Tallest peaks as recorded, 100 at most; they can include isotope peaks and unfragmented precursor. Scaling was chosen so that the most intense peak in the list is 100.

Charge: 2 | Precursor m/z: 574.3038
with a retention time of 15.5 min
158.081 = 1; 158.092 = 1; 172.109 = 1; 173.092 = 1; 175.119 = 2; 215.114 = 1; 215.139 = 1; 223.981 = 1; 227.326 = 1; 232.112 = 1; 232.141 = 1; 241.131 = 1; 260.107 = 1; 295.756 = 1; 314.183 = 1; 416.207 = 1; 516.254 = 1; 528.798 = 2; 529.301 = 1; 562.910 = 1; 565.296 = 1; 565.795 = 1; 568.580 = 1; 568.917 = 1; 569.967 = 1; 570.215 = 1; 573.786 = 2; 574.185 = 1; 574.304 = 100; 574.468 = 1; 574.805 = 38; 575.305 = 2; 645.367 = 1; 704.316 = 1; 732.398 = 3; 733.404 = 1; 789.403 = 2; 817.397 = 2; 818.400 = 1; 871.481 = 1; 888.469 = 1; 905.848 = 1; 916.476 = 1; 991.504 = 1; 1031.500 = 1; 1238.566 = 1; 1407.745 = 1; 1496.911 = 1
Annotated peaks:
175.119: y1 +R
232.141: y2 +G
645.367: y7
732.398: y8 +S
260.107: b2 +VC(cam)
416.207: b3 +R
704.316: b7
817.397: b8 +L
916.476: b9 +V
158.092: y1-NH3
215.114: y2-NH3
314.183: y3-NH3
871.481: y9-NH3
1031.500: y10-NH3
516.254: y10-NH3 2+
232.112: a2
789.403: a8
888.469: a9
565.296: p-H2O 2+
574.304: p 2+
565.795: p-H2O 2+ iso1
574.805: p 2+ iso1
575.305: p 2+ iso2
733.404: y8 iso1
818.400: b8 iso1
Candidates, best first:
#1 VC(cam)RSGSGLVGR - 99%
Modifications: carbamidomethylation on C2
Chemical formula: C45H82N18O15S
Calculated mass: 1146.5928 Da
Precursor mass error: +0.2 ppm
Backbone bonds with an ion: 7 of 10
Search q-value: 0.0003
Neutral mass: 1146.593 Da

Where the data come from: Recorded for this sample: material: plasma. The proteins underwent trypsin digestion. How were the ions fragmented? By HCD.